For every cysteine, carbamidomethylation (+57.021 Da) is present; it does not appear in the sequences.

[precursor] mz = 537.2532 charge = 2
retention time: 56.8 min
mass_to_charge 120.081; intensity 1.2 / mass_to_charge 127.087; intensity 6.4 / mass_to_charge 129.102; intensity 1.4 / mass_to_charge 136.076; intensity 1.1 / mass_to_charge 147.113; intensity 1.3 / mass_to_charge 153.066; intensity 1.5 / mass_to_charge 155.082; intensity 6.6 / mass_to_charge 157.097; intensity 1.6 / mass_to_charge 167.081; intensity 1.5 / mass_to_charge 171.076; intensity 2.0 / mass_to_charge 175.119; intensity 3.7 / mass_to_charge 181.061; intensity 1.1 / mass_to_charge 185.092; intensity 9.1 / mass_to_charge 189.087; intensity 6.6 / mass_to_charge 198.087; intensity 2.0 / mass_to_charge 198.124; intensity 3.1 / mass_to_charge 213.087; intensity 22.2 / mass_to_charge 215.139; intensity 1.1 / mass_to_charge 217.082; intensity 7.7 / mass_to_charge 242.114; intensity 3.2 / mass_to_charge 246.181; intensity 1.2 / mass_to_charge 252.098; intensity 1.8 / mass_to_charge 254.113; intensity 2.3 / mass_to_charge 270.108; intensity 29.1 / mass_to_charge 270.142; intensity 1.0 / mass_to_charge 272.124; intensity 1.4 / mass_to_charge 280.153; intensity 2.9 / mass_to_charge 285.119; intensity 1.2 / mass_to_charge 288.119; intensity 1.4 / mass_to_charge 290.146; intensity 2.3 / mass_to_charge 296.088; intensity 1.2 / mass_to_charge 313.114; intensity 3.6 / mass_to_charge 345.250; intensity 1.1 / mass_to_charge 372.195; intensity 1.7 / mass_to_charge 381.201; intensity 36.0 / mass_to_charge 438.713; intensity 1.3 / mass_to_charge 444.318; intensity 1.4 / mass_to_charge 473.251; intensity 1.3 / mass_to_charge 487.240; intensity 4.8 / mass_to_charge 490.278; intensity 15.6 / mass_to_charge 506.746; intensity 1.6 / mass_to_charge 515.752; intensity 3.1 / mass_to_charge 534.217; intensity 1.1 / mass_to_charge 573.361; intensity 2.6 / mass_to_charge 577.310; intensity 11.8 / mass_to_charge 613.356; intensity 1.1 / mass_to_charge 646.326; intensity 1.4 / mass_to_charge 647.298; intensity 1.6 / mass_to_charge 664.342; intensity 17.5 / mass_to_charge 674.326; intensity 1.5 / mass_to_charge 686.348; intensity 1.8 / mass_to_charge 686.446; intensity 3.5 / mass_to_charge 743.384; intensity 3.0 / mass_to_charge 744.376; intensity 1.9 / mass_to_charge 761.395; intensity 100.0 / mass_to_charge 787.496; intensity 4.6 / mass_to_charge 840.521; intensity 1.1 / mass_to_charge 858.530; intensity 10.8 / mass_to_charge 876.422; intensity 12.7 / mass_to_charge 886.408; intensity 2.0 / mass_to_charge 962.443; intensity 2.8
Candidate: [Carbamyl]-GPDPSSPAFR
Est. probability: 0.85
Elemental formula: C46H68N14O16 | Backbone bonds with an ion: 7 of 9 | Protein match: Thrombospondin-1 (THBS1, P07996) | Location: 51-60 | Protein's organism: Homo sapiens | Observed mass: 1072.492 Da | Order not fixed by the main ion series: P7-F9
Peaks accounted for: {"y1": 175.119, "y4": 490.278, "y5": 577.310, "y6": 664.342, "y7": 761.395, "y7^2": 381.201, "y8": 876.422, "y8^2": 438.713, "y9^2": 487.240, "b2": 198.087, "b3": 313.114, "y4-NH3": 473.251, "y5-H2O^2": 280.153, "y6-H2O": 646.326, "y7-H2O": 743.384, "y7-H2O^2": 372.195, "a3": 285.119, "int. PS-CO": 157.097, "int. PS-H2O": 167.081, "int. PS": 185.092, "int. PD": 213.087, "int. PSS-H2O": 254.113, "int. PSS": 272.124, "imm(F)": 120.081}

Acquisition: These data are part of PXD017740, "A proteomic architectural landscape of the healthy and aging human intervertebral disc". The biological material was derived from Homo sapiens. Experimental condition: material: intervertebral disc; extract: 4M guanidine hydrochloride extract, tryptic peptides; fraction: high pH reversed-phase fraction 2. Proteolysis: trypsin. Recorded with HCD fragmentation (instrument: Orbitrap Fusion Lumos).